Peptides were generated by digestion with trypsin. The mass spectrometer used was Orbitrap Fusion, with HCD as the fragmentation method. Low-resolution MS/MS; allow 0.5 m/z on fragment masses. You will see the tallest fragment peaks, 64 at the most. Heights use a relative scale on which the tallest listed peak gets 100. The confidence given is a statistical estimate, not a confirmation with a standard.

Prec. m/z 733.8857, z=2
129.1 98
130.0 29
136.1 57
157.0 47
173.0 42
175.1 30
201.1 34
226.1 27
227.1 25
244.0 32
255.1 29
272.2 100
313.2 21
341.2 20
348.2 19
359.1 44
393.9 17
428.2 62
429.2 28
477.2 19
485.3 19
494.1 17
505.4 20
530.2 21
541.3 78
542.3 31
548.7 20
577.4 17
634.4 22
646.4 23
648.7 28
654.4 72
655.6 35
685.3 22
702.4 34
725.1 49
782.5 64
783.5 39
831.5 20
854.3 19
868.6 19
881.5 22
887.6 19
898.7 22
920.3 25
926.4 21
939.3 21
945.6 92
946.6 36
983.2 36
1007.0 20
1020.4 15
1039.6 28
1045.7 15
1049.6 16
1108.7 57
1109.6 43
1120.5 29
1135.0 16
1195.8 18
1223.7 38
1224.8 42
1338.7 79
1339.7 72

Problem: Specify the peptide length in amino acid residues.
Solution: A total of 13 residues.

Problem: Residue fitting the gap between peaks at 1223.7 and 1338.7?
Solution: The interval measures 115.0 and matches aspartate (D), residue mass 115.0.

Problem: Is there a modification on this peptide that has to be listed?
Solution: No, none to report.

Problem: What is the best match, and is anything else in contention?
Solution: QDLALQDAAHKTR
P(correct): 90%
Alternative assignments: none in contention

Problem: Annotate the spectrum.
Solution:
- y1, 175.1
- b2-18, 226.1
- b2, 244.0
- b4, 428.2
- y4 or b5, 541.3
- precursor-18^2, 725.1
- b9 or y8, 926.4
- y9, 1039.6
- y11, 1223.7
- y12, 1338.7
- y12 13C, 1339.7

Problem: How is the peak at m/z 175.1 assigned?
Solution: The ion y1 gives the peak at m/z 175.1; it corresponds to the last residue (R), charge 1+.

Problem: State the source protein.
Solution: Disrupted in schizophrenia 1 homolog (Disc1, Q811T9), residues 648 to 660.

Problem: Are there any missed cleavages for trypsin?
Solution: Cleavage did not occur after K11; the total is 1.

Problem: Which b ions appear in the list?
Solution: b2 and b4.